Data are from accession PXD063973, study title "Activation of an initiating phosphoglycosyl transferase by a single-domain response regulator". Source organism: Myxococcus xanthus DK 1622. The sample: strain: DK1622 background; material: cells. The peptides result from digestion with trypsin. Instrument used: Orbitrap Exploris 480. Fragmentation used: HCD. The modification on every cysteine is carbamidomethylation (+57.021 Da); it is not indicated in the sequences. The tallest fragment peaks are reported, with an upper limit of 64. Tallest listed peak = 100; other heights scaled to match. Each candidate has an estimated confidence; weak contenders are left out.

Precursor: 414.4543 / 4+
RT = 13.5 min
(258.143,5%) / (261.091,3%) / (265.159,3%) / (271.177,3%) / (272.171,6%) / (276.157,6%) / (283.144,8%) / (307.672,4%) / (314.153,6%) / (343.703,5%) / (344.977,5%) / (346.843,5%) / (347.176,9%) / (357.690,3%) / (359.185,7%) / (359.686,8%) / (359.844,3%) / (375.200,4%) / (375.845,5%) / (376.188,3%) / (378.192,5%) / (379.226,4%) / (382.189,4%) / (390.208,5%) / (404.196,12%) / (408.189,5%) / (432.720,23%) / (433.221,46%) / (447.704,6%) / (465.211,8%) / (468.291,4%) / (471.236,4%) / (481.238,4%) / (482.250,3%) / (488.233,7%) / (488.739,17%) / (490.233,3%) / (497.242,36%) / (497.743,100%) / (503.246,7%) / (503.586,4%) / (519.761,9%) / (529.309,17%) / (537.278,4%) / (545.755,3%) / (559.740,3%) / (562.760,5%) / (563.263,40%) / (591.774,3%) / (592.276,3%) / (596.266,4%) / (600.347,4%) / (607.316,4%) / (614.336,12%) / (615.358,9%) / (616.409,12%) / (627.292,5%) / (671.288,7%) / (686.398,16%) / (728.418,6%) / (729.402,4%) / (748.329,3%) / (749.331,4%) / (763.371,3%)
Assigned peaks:
a2: 283.14
y5++: 307.67
y3: 404.20
y12+++: 503.25
y5: 614.34
Match: FYDM(ox)KKPDPICPK, probability 90%
Chemical formula: C75H115N17O21S2
Calculated mass: 1653.7895 Da
Share of listed intensity explained: 7%
Cleavages seen: 3 of 12
Source protein: Conserved domain protein (MXAN_5724, Q1D0G1)